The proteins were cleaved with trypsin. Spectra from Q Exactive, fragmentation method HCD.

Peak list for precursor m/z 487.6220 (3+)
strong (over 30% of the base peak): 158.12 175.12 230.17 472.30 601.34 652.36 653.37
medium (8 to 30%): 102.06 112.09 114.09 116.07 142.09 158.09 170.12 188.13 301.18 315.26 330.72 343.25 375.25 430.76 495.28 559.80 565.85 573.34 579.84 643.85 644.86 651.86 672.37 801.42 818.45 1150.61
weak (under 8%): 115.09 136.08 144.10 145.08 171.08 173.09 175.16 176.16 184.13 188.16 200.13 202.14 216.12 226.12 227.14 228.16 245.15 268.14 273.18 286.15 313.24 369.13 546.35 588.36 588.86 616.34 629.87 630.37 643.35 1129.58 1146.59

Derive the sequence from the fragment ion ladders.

The neutral mass of the precursor (m/z 487.6220, 3+) is 1459.844 Da.

b ions, from the N-terminus, starting at a proton (1.007):
b1 343.25: +342.24 = L/I with the terminal +229.16
b2 472.30: +129.05 = E
b3 601.34: +129.04 = E
b4 672.37: +71.03 = A
b5 801.42: +129.05 = a mass that would fit E
MH+ - H2O - last b ion: 641.42 = a stretch of undetermined residues

Combined: (tmt)-LEEA<gap 129.05><gap 641.42>. These steps give only the mass of each gap. Leu and Ile weigh the same, so both are written L.

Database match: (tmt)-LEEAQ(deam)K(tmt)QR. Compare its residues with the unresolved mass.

The gap of 129.05 is Q(deam), calculated 129.043.
The gap of 641.42 is K(tmt)QR, calculated 641.418.
Calculated mass 1459.840 Da; observed 1459.844 Da.

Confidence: almost certain
Assignments:
102.06 imm E
112.09 imm R-NH3
158.09 y1-NH3
175.12 y1
230.17 cleaved tag
286.15 y2-NH3
315.26 a1
330.72 y3^2
343.25 b1
430.76 y5^2
472.30 b2
495.28 y6^2
559.80 y7^2
573.34 a3
579.84 b6^2
601.34 b3
672.37 b4
801.42 b5